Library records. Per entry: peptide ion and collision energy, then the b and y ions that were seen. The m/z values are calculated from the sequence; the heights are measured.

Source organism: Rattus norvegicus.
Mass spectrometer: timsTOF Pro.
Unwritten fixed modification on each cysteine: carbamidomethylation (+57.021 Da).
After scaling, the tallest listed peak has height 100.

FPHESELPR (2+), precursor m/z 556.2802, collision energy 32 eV
{272.172, 54} y2
{385.256, 24} y3
{511.230, 49} b4
{601.330, 63} y5
{730.373, 100} y6
{867.432, 100} y7
{964.485, 86} y8

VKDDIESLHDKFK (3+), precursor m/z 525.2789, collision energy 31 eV
{228.171, 22} b2
{294.181, 37} y2
{343.198, 46} b3
{422.276, 18} y3
{458.225, 48} b4
{537.303, 28} y4
{558.806, 18} y9++
{616.320, 27} y10++
{673.833, 38} y11++
{674.362, 100} y5
{714.362, 29} b12++
{737.880, 30} y12++
{787.383, 5} b7
{787.446, 25} y6
{874.478, 10} y7
{900.467, 48} b8
{1152.553, 13} b10

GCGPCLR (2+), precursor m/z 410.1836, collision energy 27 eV
{218.059, 12} b2
{288.203, 9} y2
{448.234, 24} y3
{545.286, 73} y4
{602.308, 100} y5

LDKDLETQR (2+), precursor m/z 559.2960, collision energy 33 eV
{404.225, 20} y3
{472.240, 27} b4
{533.268, 38} y4
{585.324, 8} b5
{646.352, 24} y5
{761.379, 100} y6
{889.474, 3} y7
{1004.501, 57} y8

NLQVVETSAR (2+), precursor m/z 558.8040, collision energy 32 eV
{228.134, 11} b2
{246.156, 28} y2
{356.193, 31} b3
{434.236, 49} y4
{563.278, 55} y5
{662.347, 31} y6
{761.415, 65} y7
{889.474, 100} y8

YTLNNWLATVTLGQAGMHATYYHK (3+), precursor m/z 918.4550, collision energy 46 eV
{265.118, 46} b2
{447.235, 31} y3
{492.245, 24} b4
{554.256, 58} y9++
{606.288, 37} b5
{610.298, 29} y4
{653.804, 31} y11++
{682.314, 57} y12++
{711.346, 54} y5
{738.856, 45} y13++
{782.383, 100} y6
{789.380, 37} y14++
{792.367, 49} b6
{838.914, 80} y15++
{889.438, 65} y16++
{905.452, 7} b7
{919.442, 35} y7
{924.957, 13} y17++
{981.499, 69} y18++
{1050.483, 7} y8
{1072.533, 22} b20++
{1074.538, 45} y19++
{1107.504, 32} y9
{1131.560, 43} y20++
{1178.541, 19} y10
{1188.581, 34} y21++
{1245.123, 36} y22++
{1295.647, 21} y23++
{1363.621, 7} y12
{1476.705, 8} y13